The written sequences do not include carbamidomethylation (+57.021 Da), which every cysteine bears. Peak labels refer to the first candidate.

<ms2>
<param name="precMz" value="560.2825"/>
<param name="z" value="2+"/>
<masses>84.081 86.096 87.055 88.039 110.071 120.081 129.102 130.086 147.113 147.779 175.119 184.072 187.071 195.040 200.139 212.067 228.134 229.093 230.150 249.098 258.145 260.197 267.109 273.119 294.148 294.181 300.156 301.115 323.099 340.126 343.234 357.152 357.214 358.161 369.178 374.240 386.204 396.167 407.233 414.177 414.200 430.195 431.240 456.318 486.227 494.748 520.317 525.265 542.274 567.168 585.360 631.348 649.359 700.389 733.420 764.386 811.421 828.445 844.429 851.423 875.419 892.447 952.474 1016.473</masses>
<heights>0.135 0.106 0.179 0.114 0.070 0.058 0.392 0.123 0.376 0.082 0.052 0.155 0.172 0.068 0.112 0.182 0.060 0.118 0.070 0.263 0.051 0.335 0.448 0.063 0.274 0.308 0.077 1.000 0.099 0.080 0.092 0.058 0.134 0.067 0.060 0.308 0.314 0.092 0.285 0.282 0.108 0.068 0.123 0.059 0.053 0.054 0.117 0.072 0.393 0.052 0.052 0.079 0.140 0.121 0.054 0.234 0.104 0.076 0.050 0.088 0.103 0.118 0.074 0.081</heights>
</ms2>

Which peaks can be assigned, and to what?
mz,ion
267.109,b2
129.102,y1-H2O
147.113,y1
260.197,y2
407.233,y3
414.177,b3
249.098,b2-H2O
84.081,imm. K-NH3
130.086,y1-NH3
520.317,y4
86.096,imm. L/I
343.234,y3-CH4SO
396.167,b3-H2O
110.071,imm. H
456.318,y4-CH4SO
120.081,imm. F

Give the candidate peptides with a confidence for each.
[Acetyl]-SHFWLM[Oxidation]LK
ID confidence: 0.90

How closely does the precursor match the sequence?
That is an error of -7.0 ppm, since the calculated m/z is 560.2864.